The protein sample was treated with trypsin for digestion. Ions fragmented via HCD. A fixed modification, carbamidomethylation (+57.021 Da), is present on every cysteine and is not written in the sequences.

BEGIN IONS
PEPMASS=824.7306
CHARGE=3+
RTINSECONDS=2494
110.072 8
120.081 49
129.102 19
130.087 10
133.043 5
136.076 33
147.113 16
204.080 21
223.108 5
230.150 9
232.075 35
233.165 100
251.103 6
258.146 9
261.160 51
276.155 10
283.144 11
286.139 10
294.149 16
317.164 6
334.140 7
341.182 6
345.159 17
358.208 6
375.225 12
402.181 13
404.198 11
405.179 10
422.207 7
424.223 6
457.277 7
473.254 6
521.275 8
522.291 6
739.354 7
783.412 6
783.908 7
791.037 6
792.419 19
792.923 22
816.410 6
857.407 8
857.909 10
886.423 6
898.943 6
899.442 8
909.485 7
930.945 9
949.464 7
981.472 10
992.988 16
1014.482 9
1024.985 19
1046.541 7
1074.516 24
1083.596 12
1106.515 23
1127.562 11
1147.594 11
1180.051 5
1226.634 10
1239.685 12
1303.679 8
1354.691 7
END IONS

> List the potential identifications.
LFYSTFATDDRKEGM[+15.9949]TAFVEK (prob. 99%)

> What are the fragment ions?
* 147.113 = y1+
* 276.155 = y2+
* 375.225 = y3+
* 522.291 = y4+
* 857.407 = y15++
* 930.945 = y16++
* 981.472 = y17++
* 1024.985 = y18++
* 1106.515 = y19++
* 1180.051 = y20++
* 261.160 = b2+
* 424.223 = b3+
* 129.102 = y1-H2O+
* 130.087 = y1-NH3+
* 258.146 = y2-H2O+
* 898.943 = y16-CH4SO++
* 949.464 = y17-CH4SO++
* 992.988 = y18-CH4SO++
* 1074.516 = y19-CH4SO++
* 233.165 = a2+
* 223.108 = internal-YS-CO
* 251.103 = internal-YS
* 120.081 = Imm-F
* 136.076 = Imm-Y
* 857.909 = y15++ M+1
* 899.442 = y16-CH4SO++ M+1

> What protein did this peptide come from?
Enoyl-CoA hydratase, mitochondrial (ECHS1, P30084, Homo sapiens), residues 262 to 282.

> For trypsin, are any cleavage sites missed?
2, on the C-terminal side of R11 and K12.

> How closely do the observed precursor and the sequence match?
We calculate m/z 824.7299, so the error is +0.8 ppm.